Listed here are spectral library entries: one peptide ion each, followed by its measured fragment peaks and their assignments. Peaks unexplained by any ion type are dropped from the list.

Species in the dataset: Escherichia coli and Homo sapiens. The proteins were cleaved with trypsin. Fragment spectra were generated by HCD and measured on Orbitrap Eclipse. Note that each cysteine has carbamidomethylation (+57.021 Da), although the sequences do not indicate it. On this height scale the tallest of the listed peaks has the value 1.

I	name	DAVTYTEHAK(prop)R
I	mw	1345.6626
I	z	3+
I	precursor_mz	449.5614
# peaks
110.071 -> I=0.12 <H immonium>;
136.076 -> I=0.38 <Y immonium>;
159.076 -> I=1.00 <a2>;
173.129 -> I=0.30 <internal VT-CO>;
175.119 -> I=0.20 <y1>;
187.071 -> I=0.55 <b2>;
201.124 -> I=0.23 <internal VT>;
237.123 -> I=0.87 <internal TY-CO>;
247.108 -> I=0.07 <internal TY-H2O>;
265.119 -> I=0.25 <internal TY>;
284.172 -> I=0.34 <y4 2+>;
339.688 -> I=0.12 <y5-H2O 2+>;
348.694 -> I=0.08 <y5 2+>;
359.241 -> I=0.13 <y2>;
390.212 -> I=0.10 <y6-H2O 2+>;
399.218 -> I=0.45 <y6 2+>;
430.278 -> I=0.45 <y3>;
471.744 -> I=0.08 <y7-H2O 2+>;
480.749 -> I=0.48 <y7 2+>;
522.268 -> I=0.17 <y8-H2O 2+>;
531.273 -> I=0.60 <y8 2+>;
567.337 -> I=0.71 <y4>;
580.808 -> I=0.15 <y9 2+>;
696.379 -> I=0.45 <y5>;
797.427 -> I=0.95 <y6>;
960.489 -> I=0.29 <y7>;
1061.537 -> I=0.08 <y8>
Confidence in the match: probable, 90%